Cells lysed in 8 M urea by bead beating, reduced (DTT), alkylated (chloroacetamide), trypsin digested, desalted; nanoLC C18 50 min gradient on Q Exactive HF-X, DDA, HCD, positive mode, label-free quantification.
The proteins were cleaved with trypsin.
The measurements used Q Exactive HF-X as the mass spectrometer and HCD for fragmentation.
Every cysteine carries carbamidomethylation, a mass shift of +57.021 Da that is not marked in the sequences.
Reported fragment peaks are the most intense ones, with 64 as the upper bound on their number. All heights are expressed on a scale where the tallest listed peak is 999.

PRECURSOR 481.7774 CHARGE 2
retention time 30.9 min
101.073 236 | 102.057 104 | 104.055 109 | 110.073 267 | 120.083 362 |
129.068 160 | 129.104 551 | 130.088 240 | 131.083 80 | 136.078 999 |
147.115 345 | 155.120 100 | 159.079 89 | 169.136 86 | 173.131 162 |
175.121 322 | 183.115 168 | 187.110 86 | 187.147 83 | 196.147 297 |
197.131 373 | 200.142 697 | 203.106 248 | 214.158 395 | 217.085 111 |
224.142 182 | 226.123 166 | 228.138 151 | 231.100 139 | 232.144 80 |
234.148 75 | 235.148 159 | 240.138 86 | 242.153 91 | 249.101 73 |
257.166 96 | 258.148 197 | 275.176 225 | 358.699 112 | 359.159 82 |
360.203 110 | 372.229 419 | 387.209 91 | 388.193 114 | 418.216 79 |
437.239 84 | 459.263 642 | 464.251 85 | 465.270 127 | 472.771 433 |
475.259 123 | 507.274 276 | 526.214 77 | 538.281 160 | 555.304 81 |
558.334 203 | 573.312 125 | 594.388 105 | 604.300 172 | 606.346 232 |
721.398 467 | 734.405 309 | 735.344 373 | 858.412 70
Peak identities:
a1	101.073
y1-H2O	129.104
y1-NH3	130.088
imm Y	136.078
y1	147.115
a2	214.158
b2-H2O	224.142
b2	242.153
y2-H2O	257.166
y2-NH3	258.148
y2	275.176
y3	372.229
b3-H2O	387.209
b3-NH3	388.193
y4	459.263
prec-H2O++	472.771
y5	558.334
b5-H2O	573.312
y6	721.398
Proposed peptide: QIYVSPQK
Confidence in the match: high
PTMs: none
Molecular formula: C44H71N11O13
Theoretical neutral mass: 961.5233 Da
Error: +17.6 ppm
Bond coverage: 6 of 7
Neutral mass: 961.540 Da
Residues the ladder does not order: Q1-I2
Further peaks fit a co-eluting peptide: TEQVFQGR/2 at m/z 482.75, with y1 175.121, b2 231.100, y2 232.144, b3 359.159, y3 360.203, y4 507.274, y5 606.346, y6 734.405